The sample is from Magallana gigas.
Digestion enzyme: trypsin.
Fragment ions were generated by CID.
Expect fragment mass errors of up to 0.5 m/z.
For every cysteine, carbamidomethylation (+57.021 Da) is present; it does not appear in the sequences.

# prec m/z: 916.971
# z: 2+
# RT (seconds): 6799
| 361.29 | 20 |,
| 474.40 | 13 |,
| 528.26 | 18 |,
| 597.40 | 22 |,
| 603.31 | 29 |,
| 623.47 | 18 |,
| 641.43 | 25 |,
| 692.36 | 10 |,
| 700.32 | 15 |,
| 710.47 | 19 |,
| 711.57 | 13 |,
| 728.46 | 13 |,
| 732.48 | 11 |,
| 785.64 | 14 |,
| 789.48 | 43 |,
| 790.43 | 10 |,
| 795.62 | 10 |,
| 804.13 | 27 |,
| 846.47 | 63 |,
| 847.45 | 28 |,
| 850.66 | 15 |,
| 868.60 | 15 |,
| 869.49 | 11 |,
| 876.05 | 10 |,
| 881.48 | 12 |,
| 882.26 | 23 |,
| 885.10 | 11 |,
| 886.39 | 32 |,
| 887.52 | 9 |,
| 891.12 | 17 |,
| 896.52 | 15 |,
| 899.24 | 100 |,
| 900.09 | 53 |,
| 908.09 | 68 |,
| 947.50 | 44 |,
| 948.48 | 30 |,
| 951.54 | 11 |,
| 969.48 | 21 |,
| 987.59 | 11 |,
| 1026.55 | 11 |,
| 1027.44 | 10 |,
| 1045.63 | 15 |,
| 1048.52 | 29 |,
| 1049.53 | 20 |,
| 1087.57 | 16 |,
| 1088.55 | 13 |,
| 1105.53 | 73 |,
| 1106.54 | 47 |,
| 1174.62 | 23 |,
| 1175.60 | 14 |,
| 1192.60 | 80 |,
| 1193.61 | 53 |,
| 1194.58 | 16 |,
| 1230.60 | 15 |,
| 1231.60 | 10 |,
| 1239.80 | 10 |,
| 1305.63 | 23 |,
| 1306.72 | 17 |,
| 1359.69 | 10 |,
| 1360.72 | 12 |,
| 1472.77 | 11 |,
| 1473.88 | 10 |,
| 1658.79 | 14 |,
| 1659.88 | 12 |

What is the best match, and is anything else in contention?
ILTEALSGTTGGEELWR
Match confidence: confident, 99%

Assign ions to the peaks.
y11+: 1192.60
y10+: 1105.53
precursor-H2O++: 908.09
y7+: 846.47
y11+ isotope: 1193.61
y10+ isotope: 1106.54
y8+: 947.50
y6+: 789.48
b9+: 886.39
y8+ isotope: 948.48
y4+: 603.31
y9+: 1048.52
y7+ isotope: 847.45
y15++: 804.13
b6+: 641.43
y11-H2O+: 1174.62
y12+: 1305.63
b10-H2O+: 969.48
y9+ isotope: 1049.53
y2+: 361.29
b7-H2O+: 710.47
b5+: 528.26
b6-H2O+: 623.47
y12+ isotope: 1306.72
y10-H2O+: 1087.57
b13+: 1230.60
b9-H2O+: 868.60
b16+: 1658.79
y3+ or y8++: 474.40
b7+: 728.46
b16+ isotope: 1659.88
b15+: 1472.77
b10+: 987.59
y5+: 732.48
b11-H2O+: 1026.55
b13+ isotope: 1231.60
y6+ isotope: 790.43
b14+: 1359.69
b15+ isotope: 1473.88
b9+ isotope: 887.52

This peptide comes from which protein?
Endothelin-converting enzyme 1 (A0A8W8MSH3), residues 456 to 472; it is shared, with other genes numbering 1.

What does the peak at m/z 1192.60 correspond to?
m/z: 1192.60 | Ion: y11+ | Description: the last 11 residues (SGTTGGEELWR), charge 1+

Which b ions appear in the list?
b5, b6, b7, b9, b10, b13, b14, b15 and b16.